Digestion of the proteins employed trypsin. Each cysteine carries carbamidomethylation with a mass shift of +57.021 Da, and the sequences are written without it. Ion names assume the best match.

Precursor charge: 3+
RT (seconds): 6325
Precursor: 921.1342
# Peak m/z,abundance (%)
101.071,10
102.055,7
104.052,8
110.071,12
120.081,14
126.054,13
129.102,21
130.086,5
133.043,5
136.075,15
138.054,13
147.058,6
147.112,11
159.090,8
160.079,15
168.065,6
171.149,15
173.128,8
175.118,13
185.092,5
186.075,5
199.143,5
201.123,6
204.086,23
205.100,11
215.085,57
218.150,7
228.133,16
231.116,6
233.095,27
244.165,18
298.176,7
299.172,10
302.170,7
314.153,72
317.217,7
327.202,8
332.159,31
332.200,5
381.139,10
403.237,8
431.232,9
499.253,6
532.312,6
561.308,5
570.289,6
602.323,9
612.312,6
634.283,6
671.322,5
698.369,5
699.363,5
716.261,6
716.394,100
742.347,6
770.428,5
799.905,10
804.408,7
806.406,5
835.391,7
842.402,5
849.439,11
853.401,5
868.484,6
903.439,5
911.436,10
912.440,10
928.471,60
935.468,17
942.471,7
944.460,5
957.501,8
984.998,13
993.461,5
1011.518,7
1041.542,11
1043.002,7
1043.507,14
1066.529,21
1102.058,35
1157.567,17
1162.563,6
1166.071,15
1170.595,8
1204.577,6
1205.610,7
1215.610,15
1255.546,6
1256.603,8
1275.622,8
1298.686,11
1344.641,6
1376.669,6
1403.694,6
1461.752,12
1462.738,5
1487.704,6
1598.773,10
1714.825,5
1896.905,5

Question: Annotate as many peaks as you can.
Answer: [(147.112, "y1+ +K"), (218.150, "y2+ +A"), (532.312, "y5+ +SIN"), (716.394, "y7+ +PS"), (928.471, "y9+ +PD"), (1041.542, "y10+ +I"), (1170.595, "y11+ +E"), (1298.686, "y12+ +K"), (1461.752, "y13+ +Y"), (799.905, "y14++ +H"), (849.439, "y15++ +V"), (935.468, "y17++ +GD"), (984.998, "y18++ +V"), (1066.529, "y19++ +Y"), (1102.058, "y20++ +A"), (1166.071, "y21++ +Q"), (233.095, "b2+ +MT"), (332.159, "b3+ +V"), (431.232, "b4+ +V"), (1215.610, "b22++"), (129.102, "y1-H2O+"), (130.086, "y1-NH3+"), (201.123, "y2-NH3+"), (602.323, "y6-NH3+"), (698.369, "y7-H2O+"), (699.363, "y7-NH3+"), (911.436, "y9-NH3+"), (1157.567, "y21-NH3++"), (215.085, "b2-H2O+"), (314.153, "b3-H2O+"), (612.312, "b6-H2O+"), (205.100, "a2+"), (403.237, "a4+"), (171.149, "internal VV-CO"), (185.092, "internal PS"), (199.143, "internal VV"), (228.133, "internal VQ"), (299.172, "internal VQA"), (327.202, "internal VVQ"), (499.253, "internal PSSIN"), (570.289, "internal PSSINA"), (101.071, "immonium Q"), (102.055, "immonium E"), (104.052, "immonium M"), (110.071, "immonium H"), (136.075, "immonium Y"), (912.440, "y9-NH3+ M+1")]

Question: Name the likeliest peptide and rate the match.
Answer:
* MTVVQAYVGDVHYKEIPDPSSINAK - 99%

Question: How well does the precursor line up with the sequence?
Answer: The calculated m/z comes out at 921.1337, for an error of +0.5 ppm.

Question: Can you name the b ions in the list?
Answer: b2, b3, b4 and b22.